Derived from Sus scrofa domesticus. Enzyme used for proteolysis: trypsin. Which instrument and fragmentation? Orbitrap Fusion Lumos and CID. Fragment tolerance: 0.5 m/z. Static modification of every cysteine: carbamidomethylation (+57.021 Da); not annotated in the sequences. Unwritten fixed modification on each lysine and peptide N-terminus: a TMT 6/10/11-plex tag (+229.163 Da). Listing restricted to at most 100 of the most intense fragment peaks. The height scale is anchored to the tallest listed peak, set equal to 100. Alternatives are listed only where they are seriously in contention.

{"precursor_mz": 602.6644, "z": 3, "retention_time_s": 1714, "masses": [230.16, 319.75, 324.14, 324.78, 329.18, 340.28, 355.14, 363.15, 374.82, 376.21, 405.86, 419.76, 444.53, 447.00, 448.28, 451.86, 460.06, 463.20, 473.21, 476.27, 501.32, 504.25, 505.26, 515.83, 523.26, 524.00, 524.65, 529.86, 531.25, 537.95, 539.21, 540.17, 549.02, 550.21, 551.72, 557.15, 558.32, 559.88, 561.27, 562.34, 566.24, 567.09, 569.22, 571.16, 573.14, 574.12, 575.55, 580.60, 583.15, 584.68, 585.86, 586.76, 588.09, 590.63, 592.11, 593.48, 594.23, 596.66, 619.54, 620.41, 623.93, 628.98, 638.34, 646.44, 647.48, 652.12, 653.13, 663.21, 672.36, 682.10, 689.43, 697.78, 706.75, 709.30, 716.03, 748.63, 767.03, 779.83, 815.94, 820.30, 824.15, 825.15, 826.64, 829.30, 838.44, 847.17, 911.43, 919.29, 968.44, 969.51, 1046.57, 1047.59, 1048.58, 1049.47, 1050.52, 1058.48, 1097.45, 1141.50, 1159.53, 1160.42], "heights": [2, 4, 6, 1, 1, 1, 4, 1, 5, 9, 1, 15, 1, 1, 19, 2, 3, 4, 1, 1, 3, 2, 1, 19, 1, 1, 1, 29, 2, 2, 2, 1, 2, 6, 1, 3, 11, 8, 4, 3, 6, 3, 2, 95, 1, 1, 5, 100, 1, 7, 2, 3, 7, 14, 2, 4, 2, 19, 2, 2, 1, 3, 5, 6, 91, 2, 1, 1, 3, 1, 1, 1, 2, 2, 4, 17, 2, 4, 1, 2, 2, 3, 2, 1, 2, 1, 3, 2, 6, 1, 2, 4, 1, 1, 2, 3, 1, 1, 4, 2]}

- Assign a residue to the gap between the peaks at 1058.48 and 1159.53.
  They sit 101.05 apart, and that matches threonine (T) (residue mass 101.05).

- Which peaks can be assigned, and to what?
  376.21: y1 +K, 463.20: y2 +S, 550.21: y3 +S, 647.48: y4 +P, 748.63: y5 +T, 374.82: y5^2, 911.43: y6 +Y, 968.44: y7 +G, 584.68: y9^2 +AE, 501.32: b3 +VTA, 638.34: b4 +H, 319.75: b4^2, 419.76: b6^2 +AE, 448.28: b7^2 +G, 1058.48: b8 +Y, 529.86: b8^2, 1159.53: b9 +T, 580.60: b9^2, 628.98: b10^2 +P, 672.36: b11^2 +S, 716.03: b12^2 +S, 571.16: b9-18^2, 596.66: parent-18^3, 969.51: y7 M+1, 1160.42: b9 M+1

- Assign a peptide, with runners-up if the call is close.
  {"VTAHAEGYTPSSK": "99%"}